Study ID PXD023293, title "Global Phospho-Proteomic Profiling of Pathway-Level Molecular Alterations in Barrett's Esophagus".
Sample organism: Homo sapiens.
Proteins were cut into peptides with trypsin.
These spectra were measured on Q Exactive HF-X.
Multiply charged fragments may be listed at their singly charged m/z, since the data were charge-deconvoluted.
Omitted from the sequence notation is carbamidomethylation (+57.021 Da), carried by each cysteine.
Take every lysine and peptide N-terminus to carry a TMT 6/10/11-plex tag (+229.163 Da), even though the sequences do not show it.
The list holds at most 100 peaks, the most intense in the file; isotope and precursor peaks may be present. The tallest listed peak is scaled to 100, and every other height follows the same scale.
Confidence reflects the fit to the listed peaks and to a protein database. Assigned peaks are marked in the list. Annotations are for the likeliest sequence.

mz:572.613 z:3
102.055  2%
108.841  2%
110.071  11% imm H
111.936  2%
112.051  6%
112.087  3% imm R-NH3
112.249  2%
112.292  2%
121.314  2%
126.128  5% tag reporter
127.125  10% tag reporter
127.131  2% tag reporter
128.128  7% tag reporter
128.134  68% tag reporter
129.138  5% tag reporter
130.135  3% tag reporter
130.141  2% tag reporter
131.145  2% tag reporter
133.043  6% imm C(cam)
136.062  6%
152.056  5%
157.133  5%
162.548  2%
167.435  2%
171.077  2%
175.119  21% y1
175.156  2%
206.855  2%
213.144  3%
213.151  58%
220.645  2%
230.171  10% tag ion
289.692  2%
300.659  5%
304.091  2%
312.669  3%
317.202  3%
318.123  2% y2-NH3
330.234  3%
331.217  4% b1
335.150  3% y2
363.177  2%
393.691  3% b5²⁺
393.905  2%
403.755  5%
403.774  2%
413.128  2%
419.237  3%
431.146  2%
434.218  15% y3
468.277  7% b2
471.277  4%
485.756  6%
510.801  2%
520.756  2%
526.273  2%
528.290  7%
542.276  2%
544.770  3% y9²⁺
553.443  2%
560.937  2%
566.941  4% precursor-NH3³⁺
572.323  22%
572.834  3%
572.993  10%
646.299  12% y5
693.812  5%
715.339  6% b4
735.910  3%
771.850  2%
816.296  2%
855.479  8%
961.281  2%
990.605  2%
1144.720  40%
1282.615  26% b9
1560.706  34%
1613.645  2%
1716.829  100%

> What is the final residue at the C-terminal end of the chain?
Arginine [R].

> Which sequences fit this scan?
THCSAQRPDVCR
Confidence in the match: 99%

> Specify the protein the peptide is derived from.
Lysoplasmalogenase TMEM86B (TMEM86B, Q8N661), residues 12 to 23.

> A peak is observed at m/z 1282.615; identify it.
The peak at m/z 1282.615 belongs to b9, i.e. the first 9 residues (THCSAQRPD), charge 1+.

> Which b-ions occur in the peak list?
b1, b2, b4, b5 and b9.

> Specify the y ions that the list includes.
y1, y2, y3, y5 and y9.